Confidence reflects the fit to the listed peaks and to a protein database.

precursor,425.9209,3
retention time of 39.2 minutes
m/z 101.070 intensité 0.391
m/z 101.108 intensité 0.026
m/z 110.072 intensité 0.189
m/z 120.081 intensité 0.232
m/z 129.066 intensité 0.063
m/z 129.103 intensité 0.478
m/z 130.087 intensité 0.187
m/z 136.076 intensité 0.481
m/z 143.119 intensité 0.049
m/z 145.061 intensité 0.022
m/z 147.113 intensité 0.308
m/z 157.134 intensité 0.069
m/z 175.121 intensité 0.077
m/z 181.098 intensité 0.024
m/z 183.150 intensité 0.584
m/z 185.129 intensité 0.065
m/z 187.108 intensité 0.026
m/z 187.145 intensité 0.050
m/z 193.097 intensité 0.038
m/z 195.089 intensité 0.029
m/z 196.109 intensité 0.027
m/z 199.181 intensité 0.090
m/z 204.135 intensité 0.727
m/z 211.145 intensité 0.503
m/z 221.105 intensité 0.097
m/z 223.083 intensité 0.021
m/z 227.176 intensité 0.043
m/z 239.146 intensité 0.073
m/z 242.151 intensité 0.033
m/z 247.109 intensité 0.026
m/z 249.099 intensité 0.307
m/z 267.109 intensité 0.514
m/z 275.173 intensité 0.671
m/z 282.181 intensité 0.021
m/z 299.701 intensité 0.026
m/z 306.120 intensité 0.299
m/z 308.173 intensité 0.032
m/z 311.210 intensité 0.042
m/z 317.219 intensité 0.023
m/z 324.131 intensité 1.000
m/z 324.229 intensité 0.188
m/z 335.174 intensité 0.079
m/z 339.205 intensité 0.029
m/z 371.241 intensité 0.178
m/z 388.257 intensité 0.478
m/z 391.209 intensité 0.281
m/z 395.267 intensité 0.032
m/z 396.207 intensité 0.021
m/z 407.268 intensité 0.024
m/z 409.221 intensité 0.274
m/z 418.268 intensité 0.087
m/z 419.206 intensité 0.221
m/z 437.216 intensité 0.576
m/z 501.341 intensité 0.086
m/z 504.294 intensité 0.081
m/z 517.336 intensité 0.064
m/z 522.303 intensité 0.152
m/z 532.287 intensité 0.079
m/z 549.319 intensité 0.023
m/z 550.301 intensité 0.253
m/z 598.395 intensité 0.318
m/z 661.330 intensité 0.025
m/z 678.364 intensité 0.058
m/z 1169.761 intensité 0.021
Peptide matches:
1) EHGIIQPIIAGK 99%
Calculated monoisotopic mass: 1274.7347 Da; Error: +4.9 ppm; Intensity explained: 81%; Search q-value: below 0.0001; Neutral mass: 1274.741 Da
Peak identities:
324.131 → b3
204.135 → y2
275.173 → y3
183.150 → int PI-CO
437.216 → b4
267.109 → b2
211.145 → int PI
388.257 → y4
129.103 → y1-H2O
101.070 → immonium Q
598.395 → y6
147.113 → y1
249.099 → b2-H2O
306.120 → b3-H2O
409.221 → a4
550.301 → b5
419.206 → b4-H2O
110.072 → immonium H
324.229 → int PII
130.087 → y1-NH3
522.303 → a5
199.181 → int II-CO
501.341 → y5
532.287 → b5-H2O
157.134 → int IA-CO
185.129 → int IA
129.066 → int AG
678.364 → b6
227.176 → int II
242.151 → int IQ
308.173 → int HGI
395.267 → int PIIA
195.089 → int HG
339.205 → int IQP
101.108 → immonium K
187.108 → y2-NH3
299.701 → y6 2+
661.330 → b6-NH3

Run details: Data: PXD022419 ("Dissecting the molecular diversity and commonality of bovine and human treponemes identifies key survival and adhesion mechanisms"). Experimental condition: material: cell pellet. Proteins were cut into peptides with trypsin. Acquired on Q Exactive.